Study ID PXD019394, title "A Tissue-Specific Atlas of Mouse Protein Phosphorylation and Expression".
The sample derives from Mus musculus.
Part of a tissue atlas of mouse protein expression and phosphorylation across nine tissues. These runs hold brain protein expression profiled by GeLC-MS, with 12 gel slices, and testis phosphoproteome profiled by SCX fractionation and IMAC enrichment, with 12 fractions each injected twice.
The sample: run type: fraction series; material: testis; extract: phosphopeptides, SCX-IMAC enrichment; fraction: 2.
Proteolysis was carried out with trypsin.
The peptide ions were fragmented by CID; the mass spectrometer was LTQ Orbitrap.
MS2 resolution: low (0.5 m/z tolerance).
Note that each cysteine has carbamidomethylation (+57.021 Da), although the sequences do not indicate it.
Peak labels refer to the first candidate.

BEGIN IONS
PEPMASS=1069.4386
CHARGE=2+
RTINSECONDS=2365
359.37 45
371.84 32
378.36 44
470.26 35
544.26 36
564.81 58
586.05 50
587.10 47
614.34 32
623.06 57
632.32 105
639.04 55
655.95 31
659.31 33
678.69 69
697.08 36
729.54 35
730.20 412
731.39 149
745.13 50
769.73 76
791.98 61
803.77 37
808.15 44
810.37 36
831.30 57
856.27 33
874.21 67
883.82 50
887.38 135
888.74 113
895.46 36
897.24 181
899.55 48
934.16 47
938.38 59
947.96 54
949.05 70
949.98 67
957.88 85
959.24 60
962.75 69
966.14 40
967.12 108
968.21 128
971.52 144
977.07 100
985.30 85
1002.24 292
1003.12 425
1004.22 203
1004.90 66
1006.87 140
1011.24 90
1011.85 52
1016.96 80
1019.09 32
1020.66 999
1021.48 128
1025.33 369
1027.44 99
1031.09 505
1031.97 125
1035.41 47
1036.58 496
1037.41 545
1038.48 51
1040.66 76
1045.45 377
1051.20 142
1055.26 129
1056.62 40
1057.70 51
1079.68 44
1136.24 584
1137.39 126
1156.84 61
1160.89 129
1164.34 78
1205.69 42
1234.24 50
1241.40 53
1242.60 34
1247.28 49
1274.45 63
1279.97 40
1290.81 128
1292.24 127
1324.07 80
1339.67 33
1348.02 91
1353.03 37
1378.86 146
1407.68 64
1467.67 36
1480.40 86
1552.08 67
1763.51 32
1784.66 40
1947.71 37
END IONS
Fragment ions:
- b6+, 587.10
- y6-H3PO4+, 632.32
- y6+, 730.20
- y6+ isotope, 731.39
- b8+, 745.13
- b10-NH3+, 856.27
- y7+, 897.24
- y8+, 968.21
- b11-NH3+, 985.30
- b11+, 1002.24
- prec-H3PO4++, 1020.66
- b12-H2O+, 1055.26
- y10+, 1136.24
- y10+ isotope, 1137.39
- b14+, 1241.40
- y11-H2O+, 1247.28
- y14+, 1480.40
Leading candidate: (pyro)-QMSSGLASGAEAPAS(ph)PPPS(ph)PR (near certain)
Mods: cyclisation to pyroglutamate on the N-terminus, phosphorylation on S15 and phosphorylation on S19; Chemical formula: C83H134N24O36P2S; Precursor error: +1.8 ppm; Explained intensity: 31%; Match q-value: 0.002; Protein: Zinc finger CCCH domain-containing protein 3 (Zc3h3, Q8CHP0); Position in protein: 837-857; Species: Mus musculus; Measured neutral mass: 2136.863 Da